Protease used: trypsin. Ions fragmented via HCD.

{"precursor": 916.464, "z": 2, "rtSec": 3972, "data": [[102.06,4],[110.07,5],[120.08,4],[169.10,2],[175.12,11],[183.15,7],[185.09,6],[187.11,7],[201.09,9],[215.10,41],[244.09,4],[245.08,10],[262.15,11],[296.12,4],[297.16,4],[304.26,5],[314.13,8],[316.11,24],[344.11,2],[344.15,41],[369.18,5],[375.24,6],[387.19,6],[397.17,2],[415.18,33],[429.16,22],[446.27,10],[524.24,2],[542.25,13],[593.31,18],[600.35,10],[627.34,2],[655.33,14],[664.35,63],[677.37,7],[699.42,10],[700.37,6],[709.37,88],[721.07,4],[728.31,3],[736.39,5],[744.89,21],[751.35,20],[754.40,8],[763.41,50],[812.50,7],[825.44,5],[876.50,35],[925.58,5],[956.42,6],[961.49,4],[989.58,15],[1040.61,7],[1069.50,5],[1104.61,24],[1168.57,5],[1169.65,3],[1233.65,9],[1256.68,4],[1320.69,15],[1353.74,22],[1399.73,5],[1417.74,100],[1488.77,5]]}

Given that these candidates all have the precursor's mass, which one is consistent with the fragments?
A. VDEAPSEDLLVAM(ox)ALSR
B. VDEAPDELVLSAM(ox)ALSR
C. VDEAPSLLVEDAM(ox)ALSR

Candidate A.

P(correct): 99%
Fragment matches:
imm. E: 102.06
int AP: 169.10
y1: 175.12
int PS: 185.09
a2: 187.11
int EA: 201.09
b2: 215.10
int DE: 245.08
y2: 262.15
int PSE-H2O: 296.12
int PSE: 314.13
int DEA: 316.11
b3: 344.15
y3: 375.24
a4: 387.19
b4-H2O: 397.17
b4: 415.18
int PSED: 429.16
y4: 446.27
int PSEDL: 542.25
y5: 593.31
y6-CH4SO: 600.35
int PSEDLL: 655.33
y6: 664.35
y13-CH4SO^2: 677.37
y7-CH4SO: 699.42
y13-H2O^2: 700.37
y13^2: 709.37
b7: 728.31
y14^2: 744.89
y7: 763.41
y8-CH4SO: 812.50
y8: 876.50
y9-CH4SO: 925.58
b9: 956.42
y9: 989.58
y10-CH4SO: 1040.61
b10: 1069.50
y10: 1104.61
b11: 1168.57
y11-CH4SO: 1169.65
y11: 1233.65
y12-CH4SO: 1256.68
y12: 1320.69
y13-CH4SO: 1353.74
y13-H2O: 1399.73
y13: 1417.74
y14: 1488.77